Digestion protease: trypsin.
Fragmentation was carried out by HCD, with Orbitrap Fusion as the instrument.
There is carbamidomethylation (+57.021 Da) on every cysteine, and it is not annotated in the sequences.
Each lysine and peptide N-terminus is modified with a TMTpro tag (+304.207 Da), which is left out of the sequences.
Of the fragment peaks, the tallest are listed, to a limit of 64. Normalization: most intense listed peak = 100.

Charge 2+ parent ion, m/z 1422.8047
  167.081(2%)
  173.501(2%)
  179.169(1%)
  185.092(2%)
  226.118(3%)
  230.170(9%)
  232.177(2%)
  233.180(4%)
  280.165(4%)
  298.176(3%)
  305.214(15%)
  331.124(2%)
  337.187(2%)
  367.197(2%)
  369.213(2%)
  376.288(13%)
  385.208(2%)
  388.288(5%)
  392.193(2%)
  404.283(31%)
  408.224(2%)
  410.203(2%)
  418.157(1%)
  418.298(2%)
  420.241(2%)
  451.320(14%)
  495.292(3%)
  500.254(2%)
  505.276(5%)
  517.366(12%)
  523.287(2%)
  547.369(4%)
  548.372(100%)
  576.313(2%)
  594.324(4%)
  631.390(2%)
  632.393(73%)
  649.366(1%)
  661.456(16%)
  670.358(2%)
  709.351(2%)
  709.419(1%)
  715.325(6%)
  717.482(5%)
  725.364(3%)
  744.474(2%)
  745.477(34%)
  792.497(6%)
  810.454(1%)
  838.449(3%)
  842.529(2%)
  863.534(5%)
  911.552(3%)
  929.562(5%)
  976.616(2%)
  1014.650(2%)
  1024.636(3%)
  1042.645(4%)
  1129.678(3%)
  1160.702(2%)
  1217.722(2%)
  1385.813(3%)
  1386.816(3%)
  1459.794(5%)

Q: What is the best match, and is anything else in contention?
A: VLDLPSLSSQDPAGPSLAMLPK
Chance of being right: 0.99

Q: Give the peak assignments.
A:
mz,ion
167.081,PS-H2O internal
185.092,PS internal
226.118,PAG internal
280.165,LPS-H2O internal
298.176,LPS internal
305.214,tag ion
331.124,SQD internal
369.213,PSLA internal
376.288,a1
385.208,PSLS internal
404.283,b1
410.203,PAGPS internal
418.157,SSQD internal
451.320,y1
500.254,PSLAM internal
517.366,b2
523.287,PAGPSL internal
548.372,y2
632.393,b3
661.456,y3
717.482,a4
745.477,b4
792.497,y4
842.529,b5
863.534,y5
911.552,b6-H2O
929.562,b6
976.616,y6
1014.650,a7
1024.636,b7-H2O
1042.645,b7
1129.678,b8
1160.702,y8
1217.722,y9
1385.813,y11
1386.816,y11 isotope
1459.794,b11